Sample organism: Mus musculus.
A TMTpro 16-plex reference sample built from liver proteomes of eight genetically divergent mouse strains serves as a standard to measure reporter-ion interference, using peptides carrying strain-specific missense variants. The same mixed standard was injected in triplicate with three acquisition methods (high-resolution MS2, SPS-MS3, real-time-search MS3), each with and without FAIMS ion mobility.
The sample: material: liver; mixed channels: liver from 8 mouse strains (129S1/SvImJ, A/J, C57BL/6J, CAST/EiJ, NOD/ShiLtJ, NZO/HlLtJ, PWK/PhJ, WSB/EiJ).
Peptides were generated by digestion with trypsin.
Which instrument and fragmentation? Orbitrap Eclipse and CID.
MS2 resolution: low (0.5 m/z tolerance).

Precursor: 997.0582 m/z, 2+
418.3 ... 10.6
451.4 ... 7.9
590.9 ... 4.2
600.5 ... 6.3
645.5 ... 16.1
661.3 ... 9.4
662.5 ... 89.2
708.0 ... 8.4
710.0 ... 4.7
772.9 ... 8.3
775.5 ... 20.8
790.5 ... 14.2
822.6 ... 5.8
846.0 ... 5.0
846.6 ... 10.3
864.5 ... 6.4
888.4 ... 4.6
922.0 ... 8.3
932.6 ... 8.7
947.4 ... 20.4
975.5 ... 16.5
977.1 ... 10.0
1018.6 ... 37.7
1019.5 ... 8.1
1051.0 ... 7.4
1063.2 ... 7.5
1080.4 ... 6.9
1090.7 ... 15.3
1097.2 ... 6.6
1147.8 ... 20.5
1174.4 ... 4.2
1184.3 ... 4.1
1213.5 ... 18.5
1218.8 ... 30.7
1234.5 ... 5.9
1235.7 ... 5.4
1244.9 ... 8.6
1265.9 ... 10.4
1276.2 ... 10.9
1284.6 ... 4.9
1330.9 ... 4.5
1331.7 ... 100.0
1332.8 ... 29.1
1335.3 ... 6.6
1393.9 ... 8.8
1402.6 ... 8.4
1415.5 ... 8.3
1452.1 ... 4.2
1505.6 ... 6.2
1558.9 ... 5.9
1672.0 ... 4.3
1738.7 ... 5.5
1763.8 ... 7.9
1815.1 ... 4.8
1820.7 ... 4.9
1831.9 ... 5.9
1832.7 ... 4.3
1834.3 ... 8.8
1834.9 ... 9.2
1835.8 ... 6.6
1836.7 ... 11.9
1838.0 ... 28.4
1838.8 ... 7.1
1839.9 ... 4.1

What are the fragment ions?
[(451.4, "y(1) +K[+304.2071]"), (662.5, "y(3) +PN"), (775.5, "y(4) +L"), (846.6, "y(5) +A"), (975.5, "y(6) +E"), (1090.7, "y(7) +D"), (1332.8, "y(9) +EI"), (418.3, "b(1) +[+304.2071]-L"), (661.3, "b(3) +QD"), (790.5, "b(4) +E"), (1018.6, "b(6) +ID"), (1218.8, "b(8) +EA"), (1331.7, "b(9) +L"), (1558.9, "y(11)-NH3"), (1019.5, "b(6) isotope")]

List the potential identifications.
[+304.2071]-LQDEIDEALPNK[+304.2071] 99%

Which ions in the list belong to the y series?
y1, y3, y4, y5, y6, y7 and y9.

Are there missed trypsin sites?
None were missed.

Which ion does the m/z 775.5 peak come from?
m/z 775.5: y(4), the last 4 residues (LPNK), charge 1+.

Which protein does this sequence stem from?
Cytochrome P450 3A11 (Cyp3a11, Q64459), residues 332 to 343.